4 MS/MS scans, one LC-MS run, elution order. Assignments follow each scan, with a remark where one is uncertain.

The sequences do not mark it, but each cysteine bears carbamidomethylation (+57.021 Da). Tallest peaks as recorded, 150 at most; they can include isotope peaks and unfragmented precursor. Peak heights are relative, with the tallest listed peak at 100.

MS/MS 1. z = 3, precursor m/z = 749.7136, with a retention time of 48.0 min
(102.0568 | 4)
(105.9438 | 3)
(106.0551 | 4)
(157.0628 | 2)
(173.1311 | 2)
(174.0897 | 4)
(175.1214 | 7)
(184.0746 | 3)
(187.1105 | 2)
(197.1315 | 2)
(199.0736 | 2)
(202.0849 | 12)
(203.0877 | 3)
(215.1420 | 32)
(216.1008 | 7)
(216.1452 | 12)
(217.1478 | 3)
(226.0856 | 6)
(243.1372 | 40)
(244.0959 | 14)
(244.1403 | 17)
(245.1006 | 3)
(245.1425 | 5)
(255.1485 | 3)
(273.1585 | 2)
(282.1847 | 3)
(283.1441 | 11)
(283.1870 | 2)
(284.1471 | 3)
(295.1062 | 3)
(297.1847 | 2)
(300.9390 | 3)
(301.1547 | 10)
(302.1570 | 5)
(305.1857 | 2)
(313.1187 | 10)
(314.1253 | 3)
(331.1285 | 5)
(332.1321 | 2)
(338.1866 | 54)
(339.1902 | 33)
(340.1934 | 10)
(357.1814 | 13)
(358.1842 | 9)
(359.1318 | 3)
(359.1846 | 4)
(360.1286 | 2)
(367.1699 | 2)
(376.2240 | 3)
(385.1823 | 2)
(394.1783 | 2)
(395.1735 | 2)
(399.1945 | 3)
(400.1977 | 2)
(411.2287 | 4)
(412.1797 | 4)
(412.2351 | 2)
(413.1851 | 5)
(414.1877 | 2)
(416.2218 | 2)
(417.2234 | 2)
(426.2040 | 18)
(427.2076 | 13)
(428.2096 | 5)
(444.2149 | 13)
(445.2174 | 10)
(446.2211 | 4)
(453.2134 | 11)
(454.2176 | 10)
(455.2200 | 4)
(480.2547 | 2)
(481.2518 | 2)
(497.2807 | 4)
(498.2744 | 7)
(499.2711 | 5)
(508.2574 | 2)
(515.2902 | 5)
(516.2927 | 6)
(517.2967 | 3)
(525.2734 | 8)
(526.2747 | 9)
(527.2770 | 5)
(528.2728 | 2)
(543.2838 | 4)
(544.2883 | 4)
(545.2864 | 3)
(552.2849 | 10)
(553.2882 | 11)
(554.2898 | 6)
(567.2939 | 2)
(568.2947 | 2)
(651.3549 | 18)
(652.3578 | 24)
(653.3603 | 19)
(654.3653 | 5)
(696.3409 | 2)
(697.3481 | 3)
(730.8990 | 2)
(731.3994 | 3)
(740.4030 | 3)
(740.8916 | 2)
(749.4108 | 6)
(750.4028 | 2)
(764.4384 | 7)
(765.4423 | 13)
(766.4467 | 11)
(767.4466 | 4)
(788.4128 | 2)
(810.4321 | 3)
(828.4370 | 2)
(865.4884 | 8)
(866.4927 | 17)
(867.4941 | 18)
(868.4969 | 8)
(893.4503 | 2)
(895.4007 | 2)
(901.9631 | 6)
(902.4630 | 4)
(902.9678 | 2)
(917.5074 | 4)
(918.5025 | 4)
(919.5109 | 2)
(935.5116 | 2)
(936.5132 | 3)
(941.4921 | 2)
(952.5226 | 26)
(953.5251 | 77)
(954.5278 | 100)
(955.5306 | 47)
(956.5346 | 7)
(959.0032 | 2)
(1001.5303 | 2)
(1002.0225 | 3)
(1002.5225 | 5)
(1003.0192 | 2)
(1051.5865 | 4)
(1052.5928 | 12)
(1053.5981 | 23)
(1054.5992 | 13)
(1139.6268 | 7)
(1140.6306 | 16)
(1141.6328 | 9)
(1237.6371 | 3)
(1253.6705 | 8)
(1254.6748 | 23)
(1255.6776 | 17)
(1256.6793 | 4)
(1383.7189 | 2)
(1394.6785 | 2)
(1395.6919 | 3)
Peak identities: 102.0568 [immonium E], 216.1008 [a2], 226.0856 [b2-H2O], 244.0959 [b2], 245.1006 [b2 iso1], 305.1857 [y3], 313.1187 [b3-H2O], 314.1253 [b3-H2O iso1], 331.1285 [b3], 332.1321 [b3 iso1], 376.2240 [y4], 416.2218 [a4], 426.2040 [b4-H2O], 444.2149 [b4], 730.8990 [y13 2+], 731.3994 [y13 2+ iso1], 893.4503 [y16-NH3 2+], 901.9631 [y16 2+], 902.4630 [y16 2+ iso1], 902.9678 [y16 2+ iso2], 1001.5303 [y9], 1002.0225 [y18 2+], 1002.5225 [y18 2+ iso1], 1003.0192 [y18 2+ iso2]
Top candidate: NESLNNNFQALHNQFVASAK as its M+1 isotope, probability 80%
Measured neutral mass: 2246.119 Da (M+1 peak)

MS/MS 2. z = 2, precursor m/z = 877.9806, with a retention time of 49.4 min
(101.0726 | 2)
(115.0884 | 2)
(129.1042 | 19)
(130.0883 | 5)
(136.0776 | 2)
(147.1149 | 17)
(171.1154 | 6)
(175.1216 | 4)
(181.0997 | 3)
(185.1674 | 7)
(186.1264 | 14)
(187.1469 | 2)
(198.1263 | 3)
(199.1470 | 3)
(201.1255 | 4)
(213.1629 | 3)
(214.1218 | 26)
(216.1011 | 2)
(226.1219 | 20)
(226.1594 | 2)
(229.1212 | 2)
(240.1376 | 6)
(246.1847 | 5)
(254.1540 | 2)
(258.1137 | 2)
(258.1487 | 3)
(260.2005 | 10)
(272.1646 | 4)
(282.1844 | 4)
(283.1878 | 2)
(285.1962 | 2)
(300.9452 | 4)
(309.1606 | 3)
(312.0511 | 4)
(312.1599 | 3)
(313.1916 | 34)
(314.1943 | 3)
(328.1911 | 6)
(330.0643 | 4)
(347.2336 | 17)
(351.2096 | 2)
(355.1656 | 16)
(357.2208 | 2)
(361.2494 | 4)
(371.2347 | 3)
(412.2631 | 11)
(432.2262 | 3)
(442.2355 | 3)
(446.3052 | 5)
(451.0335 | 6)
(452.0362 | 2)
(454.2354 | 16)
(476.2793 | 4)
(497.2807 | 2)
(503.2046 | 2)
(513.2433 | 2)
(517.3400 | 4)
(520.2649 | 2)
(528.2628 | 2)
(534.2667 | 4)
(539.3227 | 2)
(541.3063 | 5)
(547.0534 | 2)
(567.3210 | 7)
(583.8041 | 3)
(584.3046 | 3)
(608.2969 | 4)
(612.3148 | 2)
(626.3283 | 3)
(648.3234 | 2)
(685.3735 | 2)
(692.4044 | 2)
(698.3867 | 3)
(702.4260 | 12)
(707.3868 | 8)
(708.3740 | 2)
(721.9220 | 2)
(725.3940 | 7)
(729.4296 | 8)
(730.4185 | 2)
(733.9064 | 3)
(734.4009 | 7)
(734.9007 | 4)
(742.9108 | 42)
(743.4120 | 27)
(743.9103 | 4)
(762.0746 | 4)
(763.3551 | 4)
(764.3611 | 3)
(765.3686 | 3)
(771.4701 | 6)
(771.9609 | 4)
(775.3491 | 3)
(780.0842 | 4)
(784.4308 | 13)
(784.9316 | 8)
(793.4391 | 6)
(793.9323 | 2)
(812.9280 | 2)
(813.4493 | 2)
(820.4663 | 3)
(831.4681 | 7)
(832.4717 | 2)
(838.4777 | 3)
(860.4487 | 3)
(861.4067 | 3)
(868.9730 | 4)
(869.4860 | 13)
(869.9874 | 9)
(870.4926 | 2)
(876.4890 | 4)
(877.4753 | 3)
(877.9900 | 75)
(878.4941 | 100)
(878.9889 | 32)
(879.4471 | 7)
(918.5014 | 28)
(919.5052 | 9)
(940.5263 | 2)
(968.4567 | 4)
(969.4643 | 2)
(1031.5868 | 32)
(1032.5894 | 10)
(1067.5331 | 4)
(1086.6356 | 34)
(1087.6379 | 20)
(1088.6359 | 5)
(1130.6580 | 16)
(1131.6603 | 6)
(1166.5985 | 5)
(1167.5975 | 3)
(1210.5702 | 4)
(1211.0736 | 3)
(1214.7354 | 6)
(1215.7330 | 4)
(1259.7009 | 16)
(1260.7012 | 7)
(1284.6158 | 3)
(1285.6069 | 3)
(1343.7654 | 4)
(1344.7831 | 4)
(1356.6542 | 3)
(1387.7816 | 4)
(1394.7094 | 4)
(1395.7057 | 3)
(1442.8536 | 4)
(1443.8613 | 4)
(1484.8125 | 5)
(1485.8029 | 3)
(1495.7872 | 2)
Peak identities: 101.0726 [a2], 129.1042 [y1-H2O], 130.0883 [y1-NH3], 147.1149 [y1], 260.2005 [y2], 361.2494 [y3], 476.2793 [y4], 528.2628 [b5], 534.2667 [b10 2+], 583.8041 [b11 2+], 584.3046 [b11 2+ iso1], 692.4044 [y12 2+], 868.9730 [precursor-H2O 2+], 968.4567 [b9], 969.4643 [b9 iso1], 1067.5331 [b10], 1166.5985 [b11], 1167.5975 [b11 iso1], 1394.7094 [b13], 1395.7057 [b13 iso1]
Top candidate: GAQDRPVEDVVIN(deam)TIK, probability 90%
Measured neutral mass: 1753.947 Da

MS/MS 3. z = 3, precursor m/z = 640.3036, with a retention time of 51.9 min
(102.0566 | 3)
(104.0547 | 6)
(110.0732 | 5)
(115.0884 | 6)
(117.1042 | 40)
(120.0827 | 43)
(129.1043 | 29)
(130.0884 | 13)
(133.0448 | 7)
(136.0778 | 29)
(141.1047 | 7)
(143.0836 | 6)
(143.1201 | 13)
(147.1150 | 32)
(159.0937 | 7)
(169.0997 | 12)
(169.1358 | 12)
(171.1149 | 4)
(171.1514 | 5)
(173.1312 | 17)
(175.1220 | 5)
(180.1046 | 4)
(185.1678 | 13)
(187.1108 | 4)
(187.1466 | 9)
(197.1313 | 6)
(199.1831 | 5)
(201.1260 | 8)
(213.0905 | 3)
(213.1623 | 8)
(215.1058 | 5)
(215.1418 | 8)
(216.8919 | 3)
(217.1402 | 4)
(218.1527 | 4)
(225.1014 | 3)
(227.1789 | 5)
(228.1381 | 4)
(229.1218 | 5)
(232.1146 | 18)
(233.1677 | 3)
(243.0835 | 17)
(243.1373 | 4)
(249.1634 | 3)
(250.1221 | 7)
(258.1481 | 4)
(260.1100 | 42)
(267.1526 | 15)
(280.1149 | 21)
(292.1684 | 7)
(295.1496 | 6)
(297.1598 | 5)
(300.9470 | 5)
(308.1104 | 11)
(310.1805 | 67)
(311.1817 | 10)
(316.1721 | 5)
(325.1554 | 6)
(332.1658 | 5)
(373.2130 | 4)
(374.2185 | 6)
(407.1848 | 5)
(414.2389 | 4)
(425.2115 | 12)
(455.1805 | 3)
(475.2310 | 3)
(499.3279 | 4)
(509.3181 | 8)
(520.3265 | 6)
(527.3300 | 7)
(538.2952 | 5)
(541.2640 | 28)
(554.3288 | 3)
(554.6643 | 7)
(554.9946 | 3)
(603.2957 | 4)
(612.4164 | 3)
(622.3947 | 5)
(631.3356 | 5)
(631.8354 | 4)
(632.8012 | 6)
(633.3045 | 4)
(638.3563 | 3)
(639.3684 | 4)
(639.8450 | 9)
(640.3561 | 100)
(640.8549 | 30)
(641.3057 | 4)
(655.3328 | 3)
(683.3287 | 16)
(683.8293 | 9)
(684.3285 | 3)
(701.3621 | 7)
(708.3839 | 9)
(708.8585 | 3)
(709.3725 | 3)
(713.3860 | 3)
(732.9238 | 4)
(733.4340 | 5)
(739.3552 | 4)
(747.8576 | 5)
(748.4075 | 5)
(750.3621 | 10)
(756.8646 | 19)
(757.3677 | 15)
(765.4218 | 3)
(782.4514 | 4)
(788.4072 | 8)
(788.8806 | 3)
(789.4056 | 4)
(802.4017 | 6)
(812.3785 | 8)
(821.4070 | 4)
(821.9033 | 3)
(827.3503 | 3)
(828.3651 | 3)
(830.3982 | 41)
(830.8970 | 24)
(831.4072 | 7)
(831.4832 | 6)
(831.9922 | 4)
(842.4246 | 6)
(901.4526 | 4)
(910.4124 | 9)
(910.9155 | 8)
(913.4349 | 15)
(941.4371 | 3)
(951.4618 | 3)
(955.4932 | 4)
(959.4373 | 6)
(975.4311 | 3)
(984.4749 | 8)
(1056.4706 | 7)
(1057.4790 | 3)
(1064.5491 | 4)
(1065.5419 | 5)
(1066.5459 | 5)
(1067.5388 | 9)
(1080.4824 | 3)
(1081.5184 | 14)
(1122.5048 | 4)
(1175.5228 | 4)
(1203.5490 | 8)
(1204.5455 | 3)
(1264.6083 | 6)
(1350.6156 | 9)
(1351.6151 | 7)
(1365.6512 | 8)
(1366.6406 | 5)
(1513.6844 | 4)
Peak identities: 102.0566 [immonium E], 110.0732 [immonium H], 120.0827 [immonium F], 129.1043 [y1-H2O], 130.0884 [y1-NH3], 133.0448 [immonium C(cam)], 136.0778 [immonium Y], 147.1150 [y1], 232.1146 [a2], 260.1100 [b2], 292.1684 [y2-H2O], 310.1805 [y2], 311.1817 [y2 iso1], 407.1848 [b3], 425.2115 [y3], 455.1805 [int CFF], 538.2952 [y4], 632.8012 [y10 2+], 633.3045 [y10 2+ iso1], 683.3287 [y11 2+], 683.8293 [y11 2+ iso1], 684.3285 [y11 2+ iso2], 701.3621 [y5], 747.8576 [y12-H2O 2+], 756.8646 [y12 2+], 757.3677 [y12 2+ iso1], 830.3982 [y6], 831.4072 [y6 iso1], 910.4124 [y14 2+], 910.9155 [y14 2+ iso1], 1264.6083 [y10], 1365.6512 [y11]
Top candidate: VCFFTSN(-nh3)HIEYIDYK, probability 70%
Measured neutral mass: 1917.889 Da

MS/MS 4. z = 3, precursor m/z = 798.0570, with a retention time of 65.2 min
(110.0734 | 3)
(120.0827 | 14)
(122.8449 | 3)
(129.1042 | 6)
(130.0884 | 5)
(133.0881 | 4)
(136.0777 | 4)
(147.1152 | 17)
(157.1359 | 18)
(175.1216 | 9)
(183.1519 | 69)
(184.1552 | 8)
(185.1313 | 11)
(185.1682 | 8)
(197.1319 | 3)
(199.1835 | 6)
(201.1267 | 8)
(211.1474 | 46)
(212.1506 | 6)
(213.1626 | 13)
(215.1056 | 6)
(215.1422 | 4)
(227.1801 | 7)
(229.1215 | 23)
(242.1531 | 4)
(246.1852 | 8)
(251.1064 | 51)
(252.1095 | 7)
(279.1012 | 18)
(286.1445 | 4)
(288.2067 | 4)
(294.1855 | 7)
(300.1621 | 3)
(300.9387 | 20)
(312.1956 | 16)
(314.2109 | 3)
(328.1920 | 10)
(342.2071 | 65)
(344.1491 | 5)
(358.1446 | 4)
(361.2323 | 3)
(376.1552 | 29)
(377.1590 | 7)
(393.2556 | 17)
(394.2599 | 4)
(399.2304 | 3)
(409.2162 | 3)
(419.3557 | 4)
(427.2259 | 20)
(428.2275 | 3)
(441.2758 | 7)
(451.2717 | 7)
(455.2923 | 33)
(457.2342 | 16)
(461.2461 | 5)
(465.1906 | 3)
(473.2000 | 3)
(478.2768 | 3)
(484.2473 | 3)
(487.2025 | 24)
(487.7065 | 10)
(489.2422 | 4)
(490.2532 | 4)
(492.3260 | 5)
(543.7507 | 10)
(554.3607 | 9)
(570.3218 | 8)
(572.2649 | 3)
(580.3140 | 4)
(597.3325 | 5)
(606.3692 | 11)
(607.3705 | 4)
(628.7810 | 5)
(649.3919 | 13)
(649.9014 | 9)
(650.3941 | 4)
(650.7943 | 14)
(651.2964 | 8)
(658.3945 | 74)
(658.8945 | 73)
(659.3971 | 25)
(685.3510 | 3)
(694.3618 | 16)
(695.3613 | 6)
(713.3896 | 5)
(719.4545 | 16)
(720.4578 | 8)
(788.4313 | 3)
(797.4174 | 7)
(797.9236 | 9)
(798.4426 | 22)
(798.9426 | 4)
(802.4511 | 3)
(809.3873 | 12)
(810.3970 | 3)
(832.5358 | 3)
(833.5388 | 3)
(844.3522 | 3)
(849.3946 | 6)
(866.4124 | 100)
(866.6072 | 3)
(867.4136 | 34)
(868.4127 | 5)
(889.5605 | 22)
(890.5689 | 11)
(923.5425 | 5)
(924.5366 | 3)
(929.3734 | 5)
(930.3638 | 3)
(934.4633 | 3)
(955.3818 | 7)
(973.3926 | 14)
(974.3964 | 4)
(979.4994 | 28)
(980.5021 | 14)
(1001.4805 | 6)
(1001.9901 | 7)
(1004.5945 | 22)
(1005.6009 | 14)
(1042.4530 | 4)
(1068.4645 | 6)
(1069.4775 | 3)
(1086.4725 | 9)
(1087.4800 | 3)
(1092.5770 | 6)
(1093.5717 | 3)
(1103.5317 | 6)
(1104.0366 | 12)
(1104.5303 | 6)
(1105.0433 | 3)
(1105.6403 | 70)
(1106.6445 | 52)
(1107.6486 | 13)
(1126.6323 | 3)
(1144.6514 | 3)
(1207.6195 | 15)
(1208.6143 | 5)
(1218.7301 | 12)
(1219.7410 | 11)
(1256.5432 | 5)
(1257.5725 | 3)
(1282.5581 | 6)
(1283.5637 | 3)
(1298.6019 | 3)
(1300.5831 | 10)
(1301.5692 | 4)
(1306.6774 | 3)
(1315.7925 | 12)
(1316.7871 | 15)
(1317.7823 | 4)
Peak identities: 120.0827 [immonium F], 136.0777 [immonium Y], 157.1359 [a2], 175.1216 [y1], 185.1313 [b2], 242.1531 [b3], 286.1445 [int IGD], 288.2067 [y2], 328.1920 [int IVD], 342.2071 [int EIV], 399.2304 [int DLIG], 441.2758 [int IVDL], 451.2717 [y3], 457.2342 [int EIVD], 490.2532 [y8 2+], 580.3140 [y4], 694.3618 [y5], 695.3613 [y5 iso1], 809.3873 [y6], 810.3970 [y6 iso1], 844.3522 [b8], 849.3946 [y7-NH3], 866.4124 [y7], 867.4136 [y7 iso1], 868.4127 [y7 iso2], 955.3818 [b9-H2O], 973.3926 [b9], 974.3964 [b9 iso1], 979.4994 [y8], 980.5021 [y8 iso1], 1068.4645 [b10-H2O], 1086.4725 [b10], 1087.4800 [b10 iso1], 1092.5770 [y9], 1093.5717 [y9 iso1], 1207.6195 [y10], 1208.6143 [y10 iso1], 1282.5581 [b12-H2O], 1283.5637 [b12-H2O iso1], 1300.5831 [b12], 1306.6774 [y11]
Top candidate: ALGFSTDQEIVDLIGDNEYLR with an aluminium ion in place of three protons (+23.958 Da); the site is not settled, probability 90%
Measured neutral mass: 2391.149 Da

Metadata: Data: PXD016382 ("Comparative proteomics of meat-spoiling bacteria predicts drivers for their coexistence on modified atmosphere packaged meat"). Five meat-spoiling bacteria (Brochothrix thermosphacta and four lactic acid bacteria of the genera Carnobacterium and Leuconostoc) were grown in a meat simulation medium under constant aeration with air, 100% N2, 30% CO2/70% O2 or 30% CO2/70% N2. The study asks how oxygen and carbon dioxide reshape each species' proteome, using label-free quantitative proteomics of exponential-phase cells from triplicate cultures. Sample details: material: bacterial cells; medium: meat simulation medium; time: exponential growth phase. Protease: trypsin. MS/MS on Q Exactive HF-X, fragmentation by HCD.